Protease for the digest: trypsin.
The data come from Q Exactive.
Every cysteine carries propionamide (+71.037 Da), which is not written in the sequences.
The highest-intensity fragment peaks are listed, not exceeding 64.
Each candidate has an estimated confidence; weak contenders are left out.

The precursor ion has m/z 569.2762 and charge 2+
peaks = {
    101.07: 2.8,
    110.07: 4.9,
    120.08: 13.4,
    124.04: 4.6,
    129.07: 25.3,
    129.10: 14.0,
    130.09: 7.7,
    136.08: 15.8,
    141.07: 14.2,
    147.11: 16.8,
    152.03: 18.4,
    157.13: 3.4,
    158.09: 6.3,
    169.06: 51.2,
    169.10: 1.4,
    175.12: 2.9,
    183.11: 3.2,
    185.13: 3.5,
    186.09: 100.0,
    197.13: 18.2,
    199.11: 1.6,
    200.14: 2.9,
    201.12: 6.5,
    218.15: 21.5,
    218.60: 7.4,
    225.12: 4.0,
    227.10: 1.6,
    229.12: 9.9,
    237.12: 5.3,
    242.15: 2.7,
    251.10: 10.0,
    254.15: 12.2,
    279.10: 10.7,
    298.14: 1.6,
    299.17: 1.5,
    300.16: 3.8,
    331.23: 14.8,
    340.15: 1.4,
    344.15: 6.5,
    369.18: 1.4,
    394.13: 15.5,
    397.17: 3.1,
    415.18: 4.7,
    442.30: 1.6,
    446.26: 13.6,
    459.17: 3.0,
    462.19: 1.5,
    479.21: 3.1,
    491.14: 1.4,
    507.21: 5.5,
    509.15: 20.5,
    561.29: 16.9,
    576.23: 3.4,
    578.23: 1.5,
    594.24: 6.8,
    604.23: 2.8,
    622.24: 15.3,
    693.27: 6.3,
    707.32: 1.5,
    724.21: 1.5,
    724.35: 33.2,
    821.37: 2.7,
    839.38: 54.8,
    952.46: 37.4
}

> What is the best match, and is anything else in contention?
GQIDYDDLAK (99%)

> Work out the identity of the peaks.
101.07 immonium Q, 129.10 y_1-18, 130.09 y_1-17, 136.08 immonium Y, 147.11 y_1, 157.13 int. LA-28, 158.09 a_2, 169.06 b_2-17, 185.13 int. LA, 186.09 b_2, 200.14 y_2-18, 201.12 y_2-17, 218.15 y_2, 229.12 int. ID, 242.15 int. QI, 251.10 int. DY-28, 279.10 int. DY, 299.17 b_3, 300.16 int. DLA, 331.23 y_3, 344.15 int. DDL, 394.13 int. DYD, 397.17 b_4-17, 415.18 int. DDLA, 446.26 y_4, 507.21 int. IDYD, 509.15 int. DYDD, 561.29 y_5, 707.32 y_6-17, 724.35 y_6, 821.37 y_7-18, 839.38 y_7, 952.46 y_8

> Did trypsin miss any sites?
None.

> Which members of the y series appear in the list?
y1, y2, y3, y4, y5, y6, y7 and y8.